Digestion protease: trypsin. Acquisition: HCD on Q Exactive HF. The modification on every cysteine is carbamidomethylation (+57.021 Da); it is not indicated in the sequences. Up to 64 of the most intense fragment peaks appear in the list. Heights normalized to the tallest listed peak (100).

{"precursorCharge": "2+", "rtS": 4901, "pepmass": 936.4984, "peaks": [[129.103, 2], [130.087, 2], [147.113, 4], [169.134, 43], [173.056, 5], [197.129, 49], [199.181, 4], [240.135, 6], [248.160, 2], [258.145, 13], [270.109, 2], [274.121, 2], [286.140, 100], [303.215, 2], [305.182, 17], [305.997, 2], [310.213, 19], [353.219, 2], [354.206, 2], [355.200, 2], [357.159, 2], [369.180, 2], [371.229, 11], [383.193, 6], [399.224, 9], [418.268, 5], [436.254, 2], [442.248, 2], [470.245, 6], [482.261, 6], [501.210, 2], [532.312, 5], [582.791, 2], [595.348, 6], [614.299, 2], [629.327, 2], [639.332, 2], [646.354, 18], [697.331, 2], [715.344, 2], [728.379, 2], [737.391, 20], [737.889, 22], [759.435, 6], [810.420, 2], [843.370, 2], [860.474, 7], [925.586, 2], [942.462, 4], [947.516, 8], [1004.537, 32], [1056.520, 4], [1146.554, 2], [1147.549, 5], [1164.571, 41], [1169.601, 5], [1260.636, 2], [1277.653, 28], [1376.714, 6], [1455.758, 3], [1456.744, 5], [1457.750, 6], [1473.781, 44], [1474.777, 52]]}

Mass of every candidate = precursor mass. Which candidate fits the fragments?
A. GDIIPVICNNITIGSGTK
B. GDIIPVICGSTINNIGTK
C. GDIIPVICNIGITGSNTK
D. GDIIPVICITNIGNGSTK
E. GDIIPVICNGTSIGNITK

B, namely GDIIPVICGSTINNIGTK.

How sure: very strong, 99%
Interpreted peaks: 286.140 [b3]; 1474.777 [y14 isotope]; 197.129 [internal-PV]; 1473.781 [y14]; 169.134 [internal-PV-CO]; 1164.571 [y11]; 1004.537 [y10]; 1277.653 [y12]; 737.889 [y14^2 isotope]; 737.391 [y14^2]; 310.213 [internal-IPV]; 646.354 [y6]; 305.182 [y3]; 258.145 [a3]; 371.229 [a4]; 399.224 [b4]; 947.516 [y9]; 860.474 [y8]; 759.435 [y7]; 595.348 [b6]; 1376.714 [y13]; 470.245 [internal-PVIC]; 1457.750 [y14-NH3 isotope]; 1456.744 [y14-NH3]; 1147.549 [y11-NH3]; 173.056 [b2]; 532.312 [y5]; 418.268 [y4]; 147.113 [y1]; 1455.758 [y14-H2O]; 639.332 [y12^2]; 274.121 [internal-IC]; 629.327 [y6-NH3]; 1146.554 [y11-H2O]; 582.791 [y11^2]; 248.160 [y2]; 129.103 [y1-H2O]; 728.379 [y14-H2O^2]; 614.299 [internal-PVICGS]; 130.087 [y1-NH3]; 1260.636 [y12-NH3]